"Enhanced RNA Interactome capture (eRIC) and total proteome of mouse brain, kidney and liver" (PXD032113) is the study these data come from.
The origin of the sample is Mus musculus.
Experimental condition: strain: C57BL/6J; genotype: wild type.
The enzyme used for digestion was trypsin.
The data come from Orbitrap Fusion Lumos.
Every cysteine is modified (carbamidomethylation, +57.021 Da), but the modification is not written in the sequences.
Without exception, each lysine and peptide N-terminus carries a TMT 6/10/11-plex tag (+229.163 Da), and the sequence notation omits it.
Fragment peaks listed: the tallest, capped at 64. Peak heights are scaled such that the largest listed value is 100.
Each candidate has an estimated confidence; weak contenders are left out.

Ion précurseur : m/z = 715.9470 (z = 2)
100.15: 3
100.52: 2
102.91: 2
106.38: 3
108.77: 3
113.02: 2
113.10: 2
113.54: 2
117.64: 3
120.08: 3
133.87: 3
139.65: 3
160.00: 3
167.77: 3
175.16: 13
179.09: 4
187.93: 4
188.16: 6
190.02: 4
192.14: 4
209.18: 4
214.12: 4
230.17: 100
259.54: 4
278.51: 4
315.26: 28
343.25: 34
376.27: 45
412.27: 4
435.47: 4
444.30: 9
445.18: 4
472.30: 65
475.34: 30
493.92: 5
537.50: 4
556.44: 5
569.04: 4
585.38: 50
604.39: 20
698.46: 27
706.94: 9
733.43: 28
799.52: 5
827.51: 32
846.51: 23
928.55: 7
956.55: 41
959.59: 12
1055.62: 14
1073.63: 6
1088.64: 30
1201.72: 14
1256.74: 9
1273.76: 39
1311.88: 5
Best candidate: IELLEEVK (confidence 99%)
Mods: only the fixed ones
Intensity explained: 76%
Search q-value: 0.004
Protein: RNA helicase aquarius (Aqr, Q8CFQ3)
Taxon: Mus musculus
Observed mass: 1429.879 Da
Order taken from the database: none
Ion assignments: cleaved tag (230.17), b2 (472.30), b3 (585.38), y1 (376.27), b6 (956.55), b1 (343.25), b5 (827.51), y7 (1088.64), y2 (475.34), y4 (733.43), a1 (315.26), b4 (698.46), y5 (846.51), y3 (604.39), b7 (1055.62), y6 (959.59), a2 (444.30), p-18^2 (706.94), a6 (928.55), a5 (799.52)